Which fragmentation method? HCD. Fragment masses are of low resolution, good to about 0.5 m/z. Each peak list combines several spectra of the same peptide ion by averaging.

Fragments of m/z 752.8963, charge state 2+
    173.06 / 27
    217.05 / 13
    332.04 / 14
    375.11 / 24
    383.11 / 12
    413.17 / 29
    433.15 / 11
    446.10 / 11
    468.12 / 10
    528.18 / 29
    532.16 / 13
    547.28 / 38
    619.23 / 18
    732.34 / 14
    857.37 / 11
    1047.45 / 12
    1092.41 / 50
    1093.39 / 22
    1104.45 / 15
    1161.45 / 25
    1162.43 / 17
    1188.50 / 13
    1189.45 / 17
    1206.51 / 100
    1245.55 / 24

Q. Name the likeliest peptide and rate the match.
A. GLKNDTDLTATDLK
ID confidence: very high

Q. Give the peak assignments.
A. 375.11 [y3 +DLK] | 547.28 [y5 +AT] | 1092.41 [y10] | 1206.51 [y11 +N] | 413.17 [b4] | 528.18 [b5 +D] | 857.37 [b8 +TDL] | 1245.55 [b12] | 1188.50 [y11-H2O] | 1189.45 [y11-NH3] | 1093.39 [y10 M+1]

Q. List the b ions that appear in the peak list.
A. b4, b5, b8 and b12.

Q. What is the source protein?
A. Pyruvate, phosphate dikinase 2 (PPDK2, Q42368), residues 175 to 188.

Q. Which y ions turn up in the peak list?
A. y3, y5, y10 and y11.

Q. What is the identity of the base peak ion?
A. The ion observed at m/z 1206.51 is y11. It represents the last 11 residues (NDTDLTATDLK), charge 1+.